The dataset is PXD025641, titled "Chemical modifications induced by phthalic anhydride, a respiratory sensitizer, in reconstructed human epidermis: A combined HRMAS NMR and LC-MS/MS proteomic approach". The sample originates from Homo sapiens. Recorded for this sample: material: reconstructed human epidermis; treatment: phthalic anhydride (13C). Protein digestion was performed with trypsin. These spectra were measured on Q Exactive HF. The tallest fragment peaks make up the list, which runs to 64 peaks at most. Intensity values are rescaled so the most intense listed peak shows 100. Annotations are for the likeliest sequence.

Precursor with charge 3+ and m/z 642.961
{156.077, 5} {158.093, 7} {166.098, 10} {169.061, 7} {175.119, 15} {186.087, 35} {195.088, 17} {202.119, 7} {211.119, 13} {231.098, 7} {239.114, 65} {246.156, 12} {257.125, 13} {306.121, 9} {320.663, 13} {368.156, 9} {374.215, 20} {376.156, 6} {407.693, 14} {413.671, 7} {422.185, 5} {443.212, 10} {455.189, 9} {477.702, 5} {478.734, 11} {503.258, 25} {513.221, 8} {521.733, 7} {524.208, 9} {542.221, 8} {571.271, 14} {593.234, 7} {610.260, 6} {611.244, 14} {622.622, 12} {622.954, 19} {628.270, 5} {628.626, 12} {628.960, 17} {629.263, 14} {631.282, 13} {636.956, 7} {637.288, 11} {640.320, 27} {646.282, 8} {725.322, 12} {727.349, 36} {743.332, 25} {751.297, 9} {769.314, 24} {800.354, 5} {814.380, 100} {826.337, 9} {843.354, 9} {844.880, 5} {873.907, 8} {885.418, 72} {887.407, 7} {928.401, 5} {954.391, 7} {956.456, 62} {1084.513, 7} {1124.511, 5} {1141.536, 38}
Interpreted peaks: 158.093: y(1)-NH3, 175.119: y(1), 186.087: internal GQ, 211.119: a(2), 231.098: internal TE, 239.114: b(2), 246.156: y(2), 257.125: internal GQA, 306.121: b(6)-H2O++, 320.663: y(5)++, 368.156: b(3), 374.215: y(3), 407.693: y(7)++, 413.671: b(8)-NH3++, 422.185: b(8)++, 443.212: y(8)++, 455.189: b(4), 477.702: b(9)-NH3++, 478.734: y(9)++, 503.258: y(4), 513.221: b(10)-NH3++, 521.733: b(10)++, 524.208: b(5)-H2O, 542.221: b(5), 571.271: y(11)++, 611.244: b(6)-H2O, 636.956: precursor-H2O+++, 637.288: precursor-NH3+++, 640.320: y(5), 727.349: y(6), 769.314: b(7)-NH3, 814.380: y(7), 826.337: b(8)-NH3, 843.354: b(8), 844.880: y(16)++, 885.418: y(8), 954.391: b(9)-NH3, 956.456: y(9), 1084.513: y(10), 1124.511: y(11)-NH3, 1141.536: y(11)
Leading candidate: HTESSSR[Deamidated]GQAASSHEQAR (90%)
Mods: citrullination on R7
Elemental formula: C74H119N29O32
Intensity explained: 77%
Bonds covered: 15 of 17
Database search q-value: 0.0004
Residues whose order the peaks leave open: H1-T2, S6-R7